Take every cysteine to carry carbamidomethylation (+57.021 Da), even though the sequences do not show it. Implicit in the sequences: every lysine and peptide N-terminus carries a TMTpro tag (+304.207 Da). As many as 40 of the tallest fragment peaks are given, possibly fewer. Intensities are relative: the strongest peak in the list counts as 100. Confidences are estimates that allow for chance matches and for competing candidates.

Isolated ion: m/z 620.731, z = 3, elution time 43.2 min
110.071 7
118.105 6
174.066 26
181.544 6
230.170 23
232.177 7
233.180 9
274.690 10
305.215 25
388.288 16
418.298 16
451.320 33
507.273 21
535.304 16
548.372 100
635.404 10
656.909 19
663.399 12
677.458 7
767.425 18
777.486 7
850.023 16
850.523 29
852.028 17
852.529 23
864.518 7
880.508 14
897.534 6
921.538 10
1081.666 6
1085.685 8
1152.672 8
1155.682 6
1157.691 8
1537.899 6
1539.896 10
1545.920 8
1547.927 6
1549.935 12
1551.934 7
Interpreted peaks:
y1	451.320
y2	548.372
y2^2	274.690
y6^2	677.458
b2	507.273
b4	767.425
b5	880.508
b6^2	656.909
tag ion	305.215
Putative IDs:
1. SDLFLKPK - 99%
Modified residues: only the fixed ones
Calculated mass: 1859.1702 Da
Share of listed intensity explained: 41%
Bond coverage: 5 of 7
Protein's organism: Mus musculus
Precursor neutral mass: 1859.171 Da

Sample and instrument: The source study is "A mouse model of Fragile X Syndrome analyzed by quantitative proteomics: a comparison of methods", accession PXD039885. The specimen is from Mus musculus. Sample conditions: material: cerebellum; tmt mix: wild type and Fmr1 knockout. Digestion was done with trypsin. The peptide ions were fragmented by HCD; the mass spectrometer was Orbitrap Eclipse.